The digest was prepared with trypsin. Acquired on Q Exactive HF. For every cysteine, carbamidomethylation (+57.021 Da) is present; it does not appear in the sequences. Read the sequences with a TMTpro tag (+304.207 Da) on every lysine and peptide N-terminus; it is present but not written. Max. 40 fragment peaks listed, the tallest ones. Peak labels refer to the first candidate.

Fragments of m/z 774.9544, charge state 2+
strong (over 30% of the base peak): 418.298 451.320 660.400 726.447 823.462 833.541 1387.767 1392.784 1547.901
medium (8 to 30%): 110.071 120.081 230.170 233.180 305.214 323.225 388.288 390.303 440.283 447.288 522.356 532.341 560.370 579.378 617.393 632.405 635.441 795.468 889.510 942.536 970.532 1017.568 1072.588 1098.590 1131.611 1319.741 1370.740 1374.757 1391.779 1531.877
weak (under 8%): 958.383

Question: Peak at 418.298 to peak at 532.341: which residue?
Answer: Gap of 114.043 observed, consistent with residue mass 114.043 for asparagine (N).

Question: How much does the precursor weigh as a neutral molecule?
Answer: In daltons, 1547.894, from (m/z − 1.00728) × 2.

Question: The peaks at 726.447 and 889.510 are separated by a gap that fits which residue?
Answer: Between the peaks lies a gap of 163.063, matching tyrosine (Y), for which the residue mass is 163.063.

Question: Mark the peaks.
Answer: [(451.320, "y1"), (579.378, "y2"), (726.447, "y3"), (889.510, "y4"), (1017.568, "y5"), (1131.611, "y6"), (418.298, "b1"), (532.341, "b2"), (660.400, "b3"), (823.462, "b4"), (970.532, "b5"), (1098.590, "b6"), (390.303, "a1"), (632.405, "a3"), (795.468, "a4"), (942.536, "a5"), (120.081, "imm(F)"), (305.214, "whole tag")]

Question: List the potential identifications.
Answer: LNQYFQK
Assignment confidence: firm

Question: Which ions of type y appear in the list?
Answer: y1, y2, y3, y4, y5 and y6.

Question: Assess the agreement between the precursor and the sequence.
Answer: Calculated m/z: 774.9551; error: -0.9 ppm.